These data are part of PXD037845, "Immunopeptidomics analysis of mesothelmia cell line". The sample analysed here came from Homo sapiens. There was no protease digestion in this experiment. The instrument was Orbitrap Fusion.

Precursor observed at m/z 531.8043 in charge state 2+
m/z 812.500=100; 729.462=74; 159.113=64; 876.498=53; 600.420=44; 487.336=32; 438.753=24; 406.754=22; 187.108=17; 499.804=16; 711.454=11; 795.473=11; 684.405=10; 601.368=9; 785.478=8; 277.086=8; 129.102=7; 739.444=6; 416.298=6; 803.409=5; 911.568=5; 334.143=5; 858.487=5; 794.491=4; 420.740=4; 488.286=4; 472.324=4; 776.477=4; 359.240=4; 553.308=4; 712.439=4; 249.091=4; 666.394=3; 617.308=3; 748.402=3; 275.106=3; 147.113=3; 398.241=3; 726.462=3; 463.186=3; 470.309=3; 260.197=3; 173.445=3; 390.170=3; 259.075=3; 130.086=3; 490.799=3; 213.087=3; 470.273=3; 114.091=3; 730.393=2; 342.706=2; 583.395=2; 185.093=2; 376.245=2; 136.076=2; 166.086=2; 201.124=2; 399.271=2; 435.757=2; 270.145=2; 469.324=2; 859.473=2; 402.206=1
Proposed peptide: SVM(ox)ELARLK
Assignment confidence: secure
Molecular formula: C45H83N13O14S
Calculated monoisotopic mass: 1061.5903 Da
Precursor error: +3.5 ppm
Source protein: Protein CNPPD1 (CNPPD1, Q9BV87)
Protein positions: 396-404
Observed mass: 1061.594 Da
Residues whose order the peaks leave open: none
Explained peaks: 147.11 is y1 | 260.20 is y2 | 416.30 is y3 | 487.34 is y4 | 600.42 is y5 | 729.46 is y6 | 876.50 is y7 | 438.75 is y7 2+ | 488.29 is y8 2+ | 187.11 is b2 | 334.14 is b3 | 463.19 is b4 | 803.41 is b7 | 402.21 is b7 2+ | 129.10 is y1-H2O | 130.09 is y1-NH3 | 399.27 is y3-NH3 | 469.32 is y4-H2O | 470.31 is y4-NH3 | 583.40 is y5-NH3 | 711.45 is y6-H2O | 712.44 is y6-NH3 | 812.50 is y7-CH4SO | 858.49 is y7-H2O | 859.47 is y7-NH3 | 406.75 is y7-CH4SO 2+ | 911.57 is y8-CH4SO | 270.15 is b3-CH4SO | 159.11 is a2 | 499.80 is parent-CH4SO 2+ | 249.09 is int M(ox)E-CO | 259.08 is int M(ox)E-H2O | 277.09 is int M(ox)E | 390.17 is int M(ox)EL | 470.27 is int ELAR